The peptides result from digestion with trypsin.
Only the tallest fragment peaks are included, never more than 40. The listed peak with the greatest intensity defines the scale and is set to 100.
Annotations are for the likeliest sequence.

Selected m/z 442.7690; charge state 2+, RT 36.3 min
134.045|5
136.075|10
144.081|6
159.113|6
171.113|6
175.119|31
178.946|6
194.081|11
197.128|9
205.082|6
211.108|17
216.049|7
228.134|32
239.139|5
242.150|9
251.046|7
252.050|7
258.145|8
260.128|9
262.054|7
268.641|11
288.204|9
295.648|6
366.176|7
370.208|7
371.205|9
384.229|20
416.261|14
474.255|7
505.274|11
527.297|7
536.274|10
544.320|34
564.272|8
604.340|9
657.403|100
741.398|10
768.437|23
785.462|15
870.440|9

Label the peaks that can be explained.
y5 = 657.40, y4 = 544.32, b2 = 228.13, y1 = 175.12, y6-NH3 = 768.44, b2-NH3 = 211.11, y6 = 785.46, y3 = 416.26, internal QL = 242.15, y2 = 288.20, y4-NH3 = 527.30, internal QLQ = 370.21

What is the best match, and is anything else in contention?
VQLQQLR (prob. 0.99)
Probable second peptide in the scan: VSAVVEHVVSGSR, charge 3, m/z 442.58; its peaks: b3 = 258.15, y5 = 505.27, y6 = 604.34, y7 = 741.40, y8 = 870.44